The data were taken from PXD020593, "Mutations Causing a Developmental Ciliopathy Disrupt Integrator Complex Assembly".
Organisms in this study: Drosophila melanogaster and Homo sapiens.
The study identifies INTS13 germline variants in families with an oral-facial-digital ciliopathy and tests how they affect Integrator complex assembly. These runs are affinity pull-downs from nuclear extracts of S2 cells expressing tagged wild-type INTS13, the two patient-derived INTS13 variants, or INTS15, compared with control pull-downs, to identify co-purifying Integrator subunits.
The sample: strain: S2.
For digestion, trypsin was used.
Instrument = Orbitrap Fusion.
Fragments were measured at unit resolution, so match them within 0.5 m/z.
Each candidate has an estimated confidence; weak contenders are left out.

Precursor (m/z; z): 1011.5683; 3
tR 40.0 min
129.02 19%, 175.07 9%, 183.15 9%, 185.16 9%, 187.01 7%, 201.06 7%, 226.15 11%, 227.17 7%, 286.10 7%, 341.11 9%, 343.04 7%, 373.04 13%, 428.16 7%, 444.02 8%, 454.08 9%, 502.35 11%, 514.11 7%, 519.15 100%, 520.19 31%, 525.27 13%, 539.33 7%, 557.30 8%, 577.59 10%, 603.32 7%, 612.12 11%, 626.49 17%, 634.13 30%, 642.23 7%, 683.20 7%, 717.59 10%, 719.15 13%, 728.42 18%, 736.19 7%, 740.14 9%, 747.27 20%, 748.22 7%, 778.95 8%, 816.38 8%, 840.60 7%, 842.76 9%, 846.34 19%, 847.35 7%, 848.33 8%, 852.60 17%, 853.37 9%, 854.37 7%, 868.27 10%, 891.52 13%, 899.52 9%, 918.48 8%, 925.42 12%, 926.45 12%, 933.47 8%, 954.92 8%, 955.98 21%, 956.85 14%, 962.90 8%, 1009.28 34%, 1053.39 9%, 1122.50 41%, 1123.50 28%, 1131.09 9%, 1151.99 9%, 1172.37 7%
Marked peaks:
183.15	y3^2+ +FAK
519.15	y5 +PG
634.13	y6 +D
747.27	y7 +I
846.34	y8 +V
1009.28	y9 +Y
1122.50	y10 +I
341.11	b3 +KVI
525.27	b5 +LA
1053.39	b10
728.42	b14^2+
842.76	b16^2+ +ID
899.52	b17^2+ +N
955.98	b18^2+ +I
129.02	y1-H2O
201.06	y2-NH3
520.19	y5 M+1
748.22	y7 M+1
847.35	y8 M+1
1123.50	y10 M+1
Candidate sequences:
  KVILATNIAETSLTIDNIIYVIDPGFAK, probability 0.99
Mods: none
Precursor mass error: -0.5 ppm
Protein: RNA helicase (l(2)37Cb, Q9VIZ3)
Residues: 522-549